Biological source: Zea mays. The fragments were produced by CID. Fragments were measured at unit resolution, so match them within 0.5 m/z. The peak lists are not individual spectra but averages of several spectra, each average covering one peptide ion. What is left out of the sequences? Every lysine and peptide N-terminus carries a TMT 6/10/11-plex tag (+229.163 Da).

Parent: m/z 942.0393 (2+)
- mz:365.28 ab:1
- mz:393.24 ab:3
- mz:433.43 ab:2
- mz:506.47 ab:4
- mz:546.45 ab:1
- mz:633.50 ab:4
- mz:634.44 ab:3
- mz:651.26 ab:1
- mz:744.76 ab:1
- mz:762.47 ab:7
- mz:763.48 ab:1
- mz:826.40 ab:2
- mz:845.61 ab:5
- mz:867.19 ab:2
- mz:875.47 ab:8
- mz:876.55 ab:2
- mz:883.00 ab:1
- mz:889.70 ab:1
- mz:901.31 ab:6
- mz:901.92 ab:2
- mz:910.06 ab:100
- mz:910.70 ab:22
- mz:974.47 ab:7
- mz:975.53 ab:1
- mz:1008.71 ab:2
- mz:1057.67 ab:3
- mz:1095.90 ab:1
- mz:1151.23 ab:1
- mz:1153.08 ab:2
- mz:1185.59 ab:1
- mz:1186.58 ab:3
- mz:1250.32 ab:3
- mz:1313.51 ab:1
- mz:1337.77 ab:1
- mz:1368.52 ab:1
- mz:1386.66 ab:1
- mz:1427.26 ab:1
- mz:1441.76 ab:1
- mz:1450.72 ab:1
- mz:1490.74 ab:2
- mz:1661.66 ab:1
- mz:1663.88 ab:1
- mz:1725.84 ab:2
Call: YLQQLVM[Oxidation]ESLGK [high]
Elemental formula: C79[13C]8H145N17[15N]2O24S | Calculated mass: 1882.0640 Da | Bond coverage: 6 of 11 | Order not shown by the fragments: Q3-L5, M7-E8, L10-K12
Assignments:
- mz:365.28 ab:1 ?
- mz:393.24 ab:3 b1
- mz:433.43 ab:2 ?
- mz:506.47 ab:4 b2
- mz:546.45 ab:1 y3
- mz:633.50 ab:4 y4
- mz:634.44 ab:3 ?
- mz:651.26 ab:1 ?
- mz:744.76 ab:1 ?
- mz:762.47 ab:7 ?
- mz:763.48 ab:1 ?
- mz:826.40 ab:2 ?
- mz:845.61 ab:5 ?
- mz:867.19 ab:2 ?
- mz:875.47 ab:8 b5
- mz:876.55 ab:2 b5 M+1
- mz:883.00 ab:1 ?
- mz:889.70 ab:1 ?
- mz:901.31 ab:6 ?
- mz:901.92 ab:2 ?
- mz:910.06 ab:100 ?
- mz:910.70 ab:22 ?
- mz:974.47 ab:7 b6
- mz:975.53 ab:1 b6 M+1
- mz:1008.71 ab:2 ?
- mz:1057.67 ab:3 ?
- mz:1095.90 ab:1 ?
- mz:1151.23 ab:1 ?
- mz:1153.08 ab:2 ?
- mz:1185.59 ab:1 ?
- mz:1186.58 ab:3 ?
- mz:1250.32 ab:3 ?
- mz:1313.51 ab:1 ?
- mz:1337.77 ab:1 ?
- mz:1368.52 ab:1 ?
- mz:1386.66 ab:1 ?
- mz:1427.26 ab:1 ?
- mz:1441.76 ab:1 ?
- mz:1450.72 ab:1 ?
- mz:1490.74 ab:2 ?
- mz:1661.66 ab:1 ?
- mz:1663.88 ab:1 ?
- mz:1725.84 ab:2 ?